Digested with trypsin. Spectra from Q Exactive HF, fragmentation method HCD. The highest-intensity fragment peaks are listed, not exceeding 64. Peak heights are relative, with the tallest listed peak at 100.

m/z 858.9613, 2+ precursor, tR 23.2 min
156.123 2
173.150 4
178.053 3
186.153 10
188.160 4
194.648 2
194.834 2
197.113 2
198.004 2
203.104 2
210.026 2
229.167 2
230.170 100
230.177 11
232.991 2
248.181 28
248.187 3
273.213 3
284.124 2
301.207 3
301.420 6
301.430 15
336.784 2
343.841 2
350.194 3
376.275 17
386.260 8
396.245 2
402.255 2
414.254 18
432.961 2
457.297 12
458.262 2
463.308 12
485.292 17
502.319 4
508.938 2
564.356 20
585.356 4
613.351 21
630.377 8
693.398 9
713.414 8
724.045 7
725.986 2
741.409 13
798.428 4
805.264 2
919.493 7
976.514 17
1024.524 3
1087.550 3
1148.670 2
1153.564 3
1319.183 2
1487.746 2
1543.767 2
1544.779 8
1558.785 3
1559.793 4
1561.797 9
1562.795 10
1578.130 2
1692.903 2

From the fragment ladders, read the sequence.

Precursor m/z 858.9613 at 2+ works out to 1715.908 Da neutral mass.

The y ladder begins at 19.018 (water plus a proton) and is read from the C-terminus:
y1 376.275: +357.257 = K(+229.16)
y2 463.308: +87.033 = S
y3 564.356: +101.048 = T
y4 693.398: +129.042 = E
y6 919.493: +226.095 = a gap that could be E + P
y7 976.514: +57.021 = G
Remainder from the last y ion to MH+: 740.40 = a stretch of undetermined residues

Starting from a proton (1.007), the b series reads from the N-terminus:
b2 414.254: +413.247 = a gap that could be P + S, after taking off the terminal +229.16
b3 485.292: +71.038 = A
b4 613.351: +128.059 = Q
b5 741.409: +128.058 = Q
b6 798.428: +57.019 = G
b8 1024.524: +226.096 = a gap that could be E + P
b9 1153.564: +129.040 = E
From the last b ion up to MH+ less water: 545.34 = a stretch of undetermined residues

Together the steps give <413.247>AQQG<226.096>ETSK[TMT6plex], with each open stretch written as its mass.

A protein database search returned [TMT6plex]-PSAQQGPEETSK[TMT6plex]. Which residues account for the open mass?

413.247 Da is [TMT6plex]-PS, whose residues add up to 413.248.
226.096 Da is PE, whose residues add up to 226.095.
Peptide mass: 1715.910 Da (calculated).

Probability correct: 99%
Marked peaks: cleaved tag at 230.170, b4 at 613.351, y3 at 564.356, b2 at 414.254, b3 at 485.292, y1 at 376.275, y7 at 976.514, b5 at 741.409, y2 at 463.308, a3 at 457.297, y4 at 693.398, a5 at 713.414, a2 at 386.260, y6 at 919.493, a4 at 585.356, b6 at 798.428, b9 at 1153.564, y8-NH3 at 1087.550, b8 at 1024.524, b2-H2O at 396.245, internal-GPE at 284.124